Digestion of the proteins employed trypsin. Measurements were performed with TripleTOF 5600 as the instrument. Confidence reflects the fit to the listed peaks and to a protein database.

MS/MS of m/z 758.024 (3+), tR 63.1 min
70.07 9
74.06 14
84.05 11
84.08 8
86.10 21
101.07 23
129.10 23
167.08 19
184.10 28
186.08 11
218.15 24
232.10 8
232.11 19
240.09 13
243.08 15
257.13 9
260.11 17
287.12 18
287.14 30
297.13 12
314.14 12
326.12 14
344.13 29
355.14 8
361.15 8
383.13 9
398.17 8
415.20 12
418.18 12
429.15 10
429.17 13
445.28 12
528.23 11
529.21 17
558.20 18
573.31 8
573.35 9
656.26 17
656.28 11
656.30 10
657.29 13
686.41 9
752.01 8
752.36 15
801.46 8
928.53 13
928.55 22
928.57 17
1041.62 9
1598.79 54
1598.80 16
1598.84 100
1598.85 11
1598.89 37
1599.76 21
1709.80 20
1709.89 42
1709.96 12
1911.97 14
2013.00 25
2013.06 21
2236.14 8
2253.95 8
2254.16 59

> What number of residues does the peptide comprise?
Length: 20 residues.

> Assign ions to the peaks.
74.06 (y1^2) | 218.15 (y2) | 445.28 (y4) | 573.35 (y5) | 686.41 (y6) | 928.55 (y8) | 1041.62 (y9) | 1598.84 (y14) | 1911.97 (y17) | 2013.00 (y18) | 260.11 (b2) | 361.15 (b3) | 418.18 (b4) | 129.10 (y1-18) | 1709.89 (y15-17) | 243.08 (b2-17) | 344.13 (b3-17) | 528.23 (b5-18) | 529.21 (b5-17) | 656.28 (b6-18) | 657.29 (b6-17) | 101.07 (a1) | 232.11 (a2) | 752.36 (p-17^3) | 257.13 (QQ internal) | 314.14 (GQQ internal) | 558.20 (PTDDE internal) | 70.07 (immonium P) | 84.05 (immonium E-18) | 84.08 (immonium K-17) | 86.10 (immonium L/I)

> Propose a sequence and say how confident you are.
QMTGQQPTDDEIKNIQNLAK, 99%